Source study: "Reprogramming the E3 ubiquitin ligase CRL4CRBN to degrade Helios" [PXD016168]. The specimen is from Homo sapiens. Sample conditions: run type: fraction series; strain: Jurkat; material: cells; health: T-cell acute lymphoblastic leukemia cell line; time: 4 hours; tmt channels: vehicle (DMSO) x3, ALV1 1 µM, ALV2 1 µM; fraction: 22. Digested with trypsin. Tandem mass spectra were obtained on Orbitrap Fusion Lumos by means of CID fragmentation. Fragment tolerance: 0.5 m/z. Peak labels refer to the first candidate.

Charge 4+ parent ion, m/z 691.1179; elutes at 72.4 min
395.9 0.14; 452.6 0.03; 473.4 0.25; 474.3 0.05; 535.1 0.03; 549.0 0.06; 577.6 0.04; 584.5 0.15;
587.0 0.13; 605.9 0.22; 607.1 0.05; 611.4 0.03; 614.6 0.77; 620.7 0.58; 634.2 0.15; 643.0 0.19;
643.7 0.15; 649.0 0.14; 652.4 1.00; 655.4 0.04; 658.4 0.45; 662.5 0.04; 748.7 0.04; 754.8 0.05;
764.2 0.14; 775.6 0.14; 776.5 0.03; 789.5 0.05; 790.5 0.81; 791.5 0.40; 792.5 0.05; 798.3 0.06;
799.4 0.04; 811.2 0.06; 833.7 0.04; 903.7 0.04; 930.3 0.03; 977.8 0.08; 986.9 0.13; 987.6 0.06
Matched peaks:
y2: 473.4
y5: 790.5
y5 2+: 395.9
y6: 903.7
y12 2+: 748.7
y14 2+: 833.7
b7 2+: 549.0
b8 2+: 584.5
b9 2+: 634.2
b12 2+: 775.6
b14 3+: 587.0
b15 2+: 930.3
b15 3+: 620.7
b16 2+: 986.9
b16 3+: 658.4
y7-NH3: 987.6
y2 isotope: 474.3
y5 isotope: 791.5
Likeliest peptide: (+229.16)-VNVQEC(+57.02)HAVGPEAHTIPGYPK(+229.16)
Estimated confidence: 0.99
Modifications: a TMT 6/10/11-plex tag on the N-terminus, carbamidomethylation on C6 and a TMT 6/10/11-plex tag on K21 | Elemental formula: C117[13C]8H195N31[15N]2O35S | Precursor mass error: +0.1 ppm | Share of listed intensity explained: 53% | Cleavages seen: 8 of 20 | Source protein: BMP-2-inducible protein kinase (BMP2K, Q9NSY1) | Taxon: Homo sapiens | Neutral mass: 2760.442 Da | Residues whose order the peaks leave open: V1-H7, G10-E12, A13-H14, P17-Y19, P20-K21